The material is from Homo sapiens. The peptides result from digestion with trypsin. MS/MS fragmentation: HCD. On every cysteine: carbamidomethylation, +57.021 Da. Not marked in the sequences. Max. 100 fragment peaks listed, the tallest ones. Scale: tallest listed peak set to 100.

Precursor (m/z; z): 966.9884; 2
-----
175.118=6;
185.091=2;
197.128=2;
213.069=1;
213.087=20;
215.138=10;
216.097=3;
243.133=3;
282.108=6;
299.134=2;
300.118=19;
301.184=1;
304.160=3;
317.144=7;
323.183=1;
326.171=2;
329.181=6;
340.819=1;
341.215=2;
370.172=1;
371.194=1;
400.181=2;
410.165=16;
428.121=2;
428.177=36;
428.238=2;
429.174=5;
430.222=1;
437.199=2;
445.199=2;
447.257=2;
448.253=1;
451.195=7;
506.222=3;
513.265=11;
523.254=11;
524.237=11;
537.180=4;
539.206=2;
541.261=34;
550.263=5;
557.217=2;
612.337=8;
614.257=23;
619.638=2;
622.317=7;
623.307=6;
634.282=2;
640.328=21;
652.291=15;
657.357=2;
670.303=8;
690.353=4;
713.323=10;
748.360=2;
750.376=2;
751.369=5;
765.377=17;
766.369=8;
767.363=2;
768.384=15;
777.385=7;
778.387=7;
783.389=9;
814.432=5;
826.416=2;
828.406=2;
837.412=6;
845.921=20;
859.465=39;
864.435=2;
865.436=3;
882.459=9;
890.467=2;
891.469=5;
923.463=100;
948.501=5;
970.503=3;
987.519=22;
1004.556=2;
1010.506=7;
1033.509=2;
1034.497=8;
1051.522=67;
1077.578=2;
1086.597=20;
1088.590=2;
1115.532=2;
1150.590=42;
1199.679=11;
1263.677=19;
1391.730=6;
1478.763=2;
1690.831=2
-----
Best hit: ELPDSQLVQPLVYM(+15.99)ER [very high]
PTMs: oxidation on M14; Elemental formula: C85H137N21O28S; Error: -2.1 ppm; Intensity explained: 79%; Precursor neutral mass: 1931.962 Da; Residues the ladder does not order: E1-L2, P3-D4
Annotated peaks:
175.118  y1
304.160  y2
451.195  y3
614.257  y4
713.323  y5
826.416  y6
923.463  y7
1051.522  y8
1150.590  y9
1263.677  y10
1391.730  y11
1478.763  y12
1690.831  y14
845.921  y14^2
243.133  b2
670.303  b6
783.389  b7
882.459  b8
1010.506  b9
550.263  y4-64
859.465  y7-64
987.519  y8-64
1033.509  y8-18
1034.497  y8-17
1086.597  y9-64
1199.679  y10-64
837.412  y14-17^2
437.199  b4-18
524.237  b5-18
652.291  b6-18
765.377  b7-18
864.435  b8-18
865.436  b8-17
215.138  a2
185.091  internal-PD-28
213.087  internal-PD
216.097  internal-SQ
282.108  internal-PDS-18
300.118  internal-PDS
326.171  internal-LPD
329.181  internal-SQL
341.215  internal-QLV
428.177  internal-PDSQ
523.254  internal-LVYM(+15.99)
541.261  internal-PDSQL
640.328  internal-PDSQLV